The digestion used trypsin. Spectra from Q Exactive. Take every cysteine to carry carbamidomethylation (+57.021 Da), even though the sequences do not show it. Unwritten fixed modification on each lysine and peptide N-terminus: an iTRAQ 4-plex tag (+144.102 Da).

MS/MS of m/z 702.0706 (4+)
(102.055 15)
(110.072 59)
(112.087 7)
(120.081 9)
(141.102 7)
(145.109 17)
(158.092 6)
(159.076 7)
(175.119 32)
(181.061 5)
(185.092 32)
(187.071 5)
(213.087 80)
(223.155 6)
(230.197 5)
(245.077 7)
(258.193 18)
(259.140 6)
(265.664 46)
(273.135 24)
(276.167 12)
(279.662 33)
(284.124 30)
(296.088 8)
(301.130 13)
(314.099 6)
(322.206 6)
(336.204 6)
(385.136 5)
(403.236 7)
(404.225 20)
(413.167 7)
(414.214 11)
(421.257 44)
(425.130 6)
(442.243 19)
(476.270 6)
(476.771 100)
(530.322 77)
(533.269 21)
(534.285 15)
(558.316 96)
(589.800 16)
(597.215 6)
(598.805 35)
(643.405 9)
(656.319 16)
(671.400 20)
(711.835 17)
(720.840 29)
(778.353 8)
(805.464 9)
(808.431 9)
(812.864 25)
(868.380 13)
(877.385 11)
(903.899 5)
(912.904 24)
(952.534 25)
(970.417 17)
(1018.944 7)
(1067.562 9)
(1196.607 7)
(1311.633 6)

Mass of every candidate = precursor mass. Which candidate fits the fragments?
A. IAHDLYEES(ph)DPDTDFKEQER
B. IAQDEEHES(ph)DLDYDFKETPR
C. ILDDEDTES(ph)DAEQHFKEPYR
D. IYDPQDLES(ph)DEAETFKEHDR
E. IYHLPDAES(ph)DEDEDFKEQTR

Answer: E
Matching b and y ions: 6 for A, 2 for B, 2 for C, 3 for D and 23 for E.

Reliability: firm, 99%
Peak identities: 175.119 -> y1; 276.167 -> y2; 404.225 -> y3; 533.269 -> y4; 805.464 -> y5; 403.236 -> y5++; 952.534 -> y6; 476.771 -> y6++; 1067.562 -> y7; 534.285 -> y7++; 1196.607 -> y8; 598.805 -> y8++; 1311.633 -> y9; 656.319 -> y9++; 720.840 -> y10++; 778.353 -> y11++; 258.193 -> b1; 421.257 -> b2; 558.316 -> b3; 279.662 -> b3++; 671.400 -> b4; 336.204 -> b4++; 442.243 -> b6++; 158.092 -> y1-NH3; 259.140 -> y2-NH3; 589.800 -> y8-H2O++; 711.835 -> y10-H2O++; 812.864 -> y12-H3PO4++; 877.385 -> y13-H3PO4++; 912.904 -> y14-H3PO4++; 970.417 -> y15-H3PO4++; 1018.944 -> y16-H3PO4++; 230.197 -> a1; 530.322 -> a3; 643.405 -> a4; 159.076 -> internal DA-CO; 185.092 -> internal PD-CO; 187.071 -> internal DA; 213.087 -> internal PD; 245.077 -> internal DE; 273.135 -> internal YH-CO; 284.124 -> internal PDA; 301.130 -> internal YH; 413.167 -> internal PDAE; 414.214 -> internal YHL; 102.055 -> E immonium; 110.072 -> H immonium; 112.087 -> R-NH3 immonium; 120.081 -> F immonium; 145.109 -> tag ion